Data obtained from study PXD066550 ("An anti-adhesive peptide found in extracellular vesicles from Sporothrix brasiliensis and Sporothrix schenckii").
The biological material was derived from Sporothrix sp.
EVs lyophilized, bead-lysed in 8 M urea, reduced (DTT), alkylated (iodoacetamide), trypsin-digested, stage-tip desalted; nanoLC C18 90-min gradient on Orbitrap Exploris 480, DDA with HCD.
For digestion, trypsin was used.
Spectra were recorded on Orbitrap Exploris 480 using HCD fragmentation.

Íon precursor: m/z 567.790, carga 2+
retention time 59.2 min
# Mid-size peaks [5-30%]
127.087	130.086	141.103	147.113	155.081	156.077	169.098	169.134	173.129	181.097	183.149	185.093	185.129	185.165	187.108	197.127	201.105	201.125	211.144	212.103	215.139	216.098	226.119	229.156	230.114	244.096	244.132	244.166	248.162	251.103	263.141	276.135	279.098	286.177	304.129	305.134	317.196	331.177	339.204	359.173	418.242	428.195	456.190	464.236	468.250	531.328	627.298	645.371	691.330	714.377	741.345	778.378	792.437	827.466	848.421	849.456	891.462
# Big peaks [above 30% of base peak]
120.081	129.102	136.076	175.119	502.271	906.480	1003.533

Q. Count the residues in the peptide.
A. Its length is 11 residues.

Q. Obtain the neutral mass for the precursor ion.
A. A neutral mass of 1133.565 Da follows from (m/z − 1.00728) × 2.

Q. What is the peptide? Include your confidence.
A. MPGGFNITAAR
Chance of being right: 0.99
Could also be: n/a

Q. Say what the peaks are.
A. {"906.480": "y9", "502.271": "y10^2", "120.081": "Imm-F", "1003.533": "y10", "175.119": "y1", "286.177": "internal ITA", "645.371": "y6", "418.242": "y4", "849.456": "y8", "155.081": "internal PG", "212.103": "internal PGG", "792.437": "y7", "127.087": "internal PG-CO", "531.328": "y5", "226.119": "internal TAA-H2O", "215.139": "internal IT", "244.132": "internal TAA", "197.127": "internal IT-H2O", "201.105": "a2", "317.196": "y3", "359.173": "internal PGGF"}

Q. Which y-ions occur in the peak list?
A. y1, y3, y4, y5, y6, y7, y8, y9 and y10.

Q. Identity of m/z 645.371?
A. For m/z 645.371, the assignment is y6: the last 6 residues (NITAAR), charge 1+.

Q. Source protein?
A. Fatty acid synthase subunit alpha (FAS1_1, A0ABP0B1I3, Sporothrix eucalyptigena), residues 235 to 245 (shared; other genes: 2).